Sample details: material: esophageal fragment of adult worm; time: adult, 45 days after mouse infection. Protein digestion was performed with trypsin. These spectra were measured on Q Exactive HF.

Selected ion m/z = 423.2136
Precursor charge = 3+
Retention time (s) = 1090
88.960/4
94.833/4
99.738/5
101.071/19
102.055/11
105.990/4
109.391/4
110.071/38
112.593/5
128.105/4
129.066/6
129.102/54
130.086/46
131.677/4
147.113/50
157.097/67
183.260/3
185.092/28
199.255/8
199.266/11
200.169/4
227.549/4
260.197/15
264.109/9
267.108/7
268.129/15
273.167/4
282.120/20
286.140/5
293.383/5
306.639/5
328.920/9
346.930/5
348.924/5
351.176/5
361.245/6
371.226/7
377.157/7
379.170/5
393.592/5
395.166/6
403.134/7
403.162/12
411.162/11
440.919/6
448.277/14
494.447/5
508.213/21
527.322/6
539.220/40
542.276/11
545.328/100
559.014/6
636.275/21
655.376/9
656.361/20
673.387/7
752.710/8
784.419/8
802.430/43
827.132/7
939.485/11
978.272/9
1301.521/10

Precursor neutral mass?
1266.619 Da, the result of (m/z minus 1.00728) times 3.

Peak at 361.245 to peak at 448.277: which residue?
The spacing comes out at 87.032. That corresponds to serine (S), residue mass 87.032.

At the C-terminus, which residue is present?
K = lysine.

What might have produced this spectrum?
SPSGHEQPSTLK
ID confidence: 99%

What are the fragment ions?
Q immonium: 101.071
E immonium: 102.055
H immonium: 110.071
y(1)-18: 129.102
y(1)-17: 130.086
y(1): 147.113
a(2): 157.097
b(2): 185.092
y(2): 260.197
internal-SGH-18: 264.109
internal-HE: 267.108
internal-PST-18: 268.129
y(5)^2+: 273.167
internal-SGH: 282.120
internal-PST: 286.140
y(3): 361.245
internal-HEQ-18: 377.157
internal-PSGH: 379.170
internal-HEQ: 395.166
internal-SGHE: 411.162
y(4): 448.277
internal-PSGHE: 508.213
y(5)-18: 527.322
y(10)^2+: 542.276
y(5): 545.328
internal-PSGHEQ: 636.275
y(6)-18: 655.376
y(6)-17: 656.361
y(6): 673.387
y(7)-18: 784.419
y(7): 802.430
y(8): 939.485

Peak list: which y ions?
y1, y2, y3, y4, y5, y6, y7, y8 and y10.

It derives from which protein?
Filamin (A0A5K4E8T7), residues 1959 to 1970; the same sequence is also encoded elsewhere (other genes: 4).

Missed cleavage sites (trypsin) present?
No missed cleavages.

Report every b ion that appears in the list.
b2.